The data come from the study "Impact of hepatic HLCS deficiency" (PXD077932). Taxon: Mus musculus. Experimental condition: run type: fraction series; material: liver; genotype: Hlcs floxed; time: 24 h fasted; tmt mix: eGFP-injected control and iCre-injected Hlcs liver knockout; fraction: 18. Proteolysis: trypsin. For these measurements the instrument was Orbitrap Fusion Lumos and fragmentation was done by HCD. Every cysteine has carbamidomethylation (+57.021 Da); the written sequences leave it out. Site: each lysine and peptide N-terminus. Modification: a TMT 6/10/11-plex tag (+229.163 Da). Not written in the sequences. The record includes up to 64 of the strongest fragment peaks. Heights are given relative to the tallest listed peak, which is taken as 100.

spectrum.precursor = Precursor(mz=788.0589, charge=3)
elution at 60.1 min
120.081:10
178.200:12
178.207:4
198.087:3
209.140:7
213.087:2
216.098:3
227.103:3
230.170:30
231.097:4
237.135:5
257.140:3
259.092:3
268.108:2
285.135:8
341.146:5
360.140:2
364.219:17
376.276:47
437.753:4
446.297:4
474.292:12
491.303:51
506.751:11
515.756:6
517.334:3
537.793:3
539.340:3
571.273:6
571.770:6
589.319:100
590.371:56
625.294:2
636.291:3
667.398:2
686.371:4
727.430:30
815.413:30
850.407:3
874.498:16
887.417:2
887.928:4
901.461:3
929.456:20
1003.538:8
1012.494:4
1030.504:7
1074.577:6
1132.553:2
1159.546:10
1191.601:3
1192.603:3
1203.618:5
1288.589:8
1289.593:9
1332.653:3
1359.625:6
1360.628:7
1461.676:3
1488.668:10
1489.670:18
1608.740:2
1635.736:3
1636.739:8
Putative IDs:
1) PFDPENTEEAEFHVDK (very strong)
Theoretical neutral mass: 2361.1531 Da
Error: +0.8 ppm
Matched intensity: 87%
Bond coverage: 14 of 15
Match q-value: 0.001
Protein: Alpha-1-antitrypsin 1-2 (Serpina1b, P22599)
Residues: 215-230
Precursor neutral mass: 2361.155 Da
Peak assignments: 120.08 imm. F, 198.09 int(NT-H2O), 209.14 int(HV-CO), 213.09 int(DP), 216.10 int(NT), 227.10 int(PE), 230.17 intact tag, 231.10 int(TE), 237.14 int(HV), 257.14 int(FH-CO), 259.09 int(EE), 285.14 int(FH), 341.15 int(PEN), 360.14 int(TEE), 364.22 y4++, 376.28 y1+, 437.75 y5++, 446.30 a2+, 474.29 b2+, 491.30 y2+, 537.79 y7++, 589.32 b3+, 590.37 y3+, 686.37 b4+, 727.43 y4+, 815.41 b5+, 874.50 y5+, 901.46 a6+, 929.46 b6+, 1003.54 y6+, 1012.49 b7-H2O+, 1030.50 b7+, 1074.58 y7+, 1159.55 b8+, 1203.62 y8+, 1288.59 b9+, 1289.59 b9+ M+1, 1332.65 y9+, 1359.63 b10+, 1360.63 b10+ M+1, 1488.67 b11+, 1489.67 b11+ M+1, 1635.74 b12+